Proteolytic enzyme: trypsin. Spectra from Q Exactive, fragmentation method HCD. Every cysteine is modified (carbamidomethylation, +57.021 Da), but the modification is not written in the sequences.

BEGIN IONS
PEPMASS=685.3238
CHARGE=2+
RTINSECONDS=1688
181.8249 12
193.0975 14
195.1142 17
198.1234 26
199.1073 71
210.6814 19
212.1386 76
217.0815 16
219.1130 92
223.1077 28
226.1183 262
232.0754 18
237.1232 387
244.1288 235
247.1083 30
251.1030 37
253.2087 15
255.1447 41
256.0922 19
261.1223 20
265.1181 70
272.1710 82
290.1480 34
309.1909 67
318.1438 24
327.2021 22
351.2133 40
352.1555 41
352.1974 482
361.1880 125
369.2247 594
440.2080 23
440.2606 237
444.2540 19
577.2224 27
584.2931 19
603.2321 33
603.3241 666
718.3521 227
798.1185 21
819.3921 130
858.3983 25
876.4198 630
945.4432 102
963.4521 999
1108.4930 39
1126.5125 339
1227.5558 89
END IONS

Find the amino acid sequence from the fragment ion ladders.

Neutral precursor mass: 1368.633 Da, from m/z 685.3238 at charge 2+.

Start at 19.018 (water plus a proton) and follow the y series from the C-terminus:
y2 272.1710: +253.1532 = perhaps P + R (order unknown)
y3 369.2247: +97.0537 = P
y4 440.2606: +71.0359 = A
y5 603.3241: +163.0635 = Y
y6 718.3521: +115.0280 = D
y7 819.3921: +101.0400 = T
y8 876.4198: +57.0277 = G
y9 963.4521: +87.0323 = S
y10 1126.5125: +163.0604 = Y
y11 1227.5558: +101.0433 = T
Delta mass, final y ion to intact peptide (MH+): 142.08 = possibly A + A

Sequence with mass gaps: [142.08]TYSGTDYAP[253.1532].

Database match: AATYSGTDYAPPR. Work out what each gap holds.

AA weighs 142.074, for the gap of 142.08.
PR weighs 253.154, for the gap of 253.1532.
Peptide mass: 1368.631 Da (calculated).

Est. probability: 0.99
Peak annotations: 963.4521 is y9, 603.3241 is y5, 876.4198 is y8, 369.2247 is y3, 352.1974 is y3-NH3, 237.1232 is internal TY-CO, 1126.5125 is y10, 226.1183 is b3-H2O, 440.2606 is y4, 244.1288 is b3, 718.3521 is y6, 819.3921 is y7, 945.4432 is y9-H2O, 1227.5558 is y11, 272.1710 is y2, 265.1181 is internal TY, 255.1447 is y2-NH3, 351.2133 is y3-H2O, 251.1030 is internal YS, 247.1083 is internal TY-H2O, 223.1077 is internal YS-CO, 195.1142 is internal PP, 217.0815 is internal TD